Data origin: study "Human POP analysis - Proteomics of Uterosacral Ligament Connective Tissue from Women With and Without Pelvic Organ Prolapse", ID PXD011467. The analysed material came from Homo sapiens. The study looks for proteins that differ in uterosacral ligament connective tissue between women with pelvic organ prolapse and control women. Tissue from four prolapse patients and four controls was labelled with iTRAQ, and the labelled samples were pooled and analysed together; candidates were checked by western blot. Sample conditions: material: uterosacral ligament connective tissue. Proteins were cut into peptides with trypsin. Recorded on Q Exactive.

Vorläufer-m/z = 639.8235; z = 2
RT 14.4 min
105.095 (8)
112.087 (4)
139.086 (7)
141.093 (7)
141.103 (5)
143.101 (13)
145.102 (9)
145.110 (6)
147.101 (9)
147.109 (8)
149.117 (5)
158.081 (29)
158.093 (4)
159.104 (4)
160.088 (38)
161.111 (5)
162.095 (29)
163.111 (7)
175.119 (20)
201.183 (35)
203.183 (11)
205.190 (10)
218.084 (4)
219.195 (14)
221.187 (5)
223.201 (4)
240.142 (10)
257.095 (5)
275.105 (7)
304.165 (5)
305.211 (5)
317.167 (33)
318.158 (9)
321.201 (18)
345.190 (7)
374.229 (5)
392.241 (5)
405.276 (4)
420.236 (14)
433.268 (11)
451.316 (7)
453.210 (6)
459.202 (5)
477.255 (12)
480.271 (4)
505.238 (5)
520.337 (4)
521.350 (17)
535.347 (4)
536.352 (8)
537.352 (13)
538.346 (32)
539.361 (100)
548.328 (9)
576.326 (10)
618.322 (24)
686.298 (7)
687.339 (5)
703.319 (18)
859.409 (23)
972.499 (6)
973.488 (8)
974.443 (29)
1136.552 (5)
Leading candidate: [iTRAQ8plex]-DGVP[Oxidation]GGP[Oxidation]GMR
Estimated confidence: low
Lower-ranked matches: -
Assignments:
105.095 (8) <none>
112.087 (4) <immonium R-NH3>
139.086 (7) <none>
141.093 (7) <none>
141.103 (5) <none>
143.101 (13) <none>
145.102 (9) <none>
145.110 (6) <none>
147.101 (9) <none>
147.109 (8) <none>
149.117 (5) <none>
158.081 (29) <none>
158.093 (4) <y1-NH3>
159.104 (4) <none>
160.088 (38) <none>
161.111 (5) <none>
162.095 (29) <none>
163.111 (7) <none>
175.119 (20) <y1>
201.183 (35) <none>
203.183 (11) <none>
205.190 (10) <none>
218.084 (4) <none>
219.195 (14) <none>
221.187 (5) <none>
223.201 (4) <none>
240.142 (10) <none>
257.095 (5) <none>
275.105 (7) <none>
304.165 (5) <none>
305.211 (5) <tag ion>
317.167 (33) <none>
318.158 (9) <none>
321.201 (18) <none>
345.190 (7) <none>
374.229 (5) <none>
392.241 (5) <a1>
405.276 (4) <none>
420.236 (14) <b1>
433.268 (11) <none>
451.316 (7) <none>
453.210 (6) <none>
459.202 (5) <y4-NH3>
477.255 (12) <b2>
480.271 (4) <none>
505.238 (5) <none>
520.337 (4) <none>
521.350 (17) <none>
535.347 (4) <none>
536.352 (8) <none>
537.352 (13) <none>
538.346 (32) <none>
539.361 (100) <none>
548.328 (9) <a3>
576.326 (10) <b3>
618.322 (24) <none>
686.298 (7) <y7-NH3>
687.339 (5) <none>
703.319 (18) <y7>
859.409 (23) <y9>
972.499 (6) <none>
973.488 (8) <b8>
974.443 (29) <none>
1136.552 (5) <none>